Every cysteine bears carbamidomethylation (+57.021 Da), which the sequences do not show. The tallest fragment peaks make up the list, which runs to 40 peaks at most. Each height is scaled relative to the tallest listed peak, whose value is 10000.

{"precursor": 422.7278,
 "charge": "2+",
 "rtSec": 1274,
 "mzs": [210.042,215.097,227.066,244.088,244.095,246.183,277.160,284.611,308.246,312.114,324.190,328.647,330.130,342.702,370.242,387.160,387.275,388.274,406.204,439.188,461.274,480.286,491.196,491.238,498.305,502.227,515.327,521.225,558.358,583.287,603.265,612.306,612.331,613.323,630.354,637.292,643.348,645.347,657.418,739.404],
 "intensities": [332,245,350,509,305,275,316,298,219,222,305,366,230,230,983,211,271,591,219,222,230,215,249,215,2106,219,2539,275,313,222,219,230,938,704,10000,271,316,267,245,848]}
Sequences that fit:
1. DVDQIVR, probability 90%
Mods: none
Molecular formula: C35H61N11O13
Monoisotopic mass: 843.4450 Da
Mass error: -4.7 ppm
Matched intensity: 62%
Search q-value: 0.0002
Protein match: ATP-dependent protease ATPase subunit HslU (hslU, B8GW06)
Taxon: Caulobacter vibrioides
Observed mass: 843.441 Da
Residues the ladder does not order: D1-V2, I5-R7
Peak labels: y5 630.354 | y4 515.327 | y4-NH3 498.305 | y3-NH3 370.242 | y5-NH3 613.323 | y3 387.275 | b3 330.130 | b3-H2O 312.114

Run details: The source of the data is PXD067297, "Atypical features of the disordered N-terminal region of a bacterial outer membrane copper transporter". Material from Caulobacter vibrioides NA1000 was analysed. Sample conditions: strain: NA1000; medium: PYE. The digestion used trypsin. The spectra were recorded on timsTOF Pro.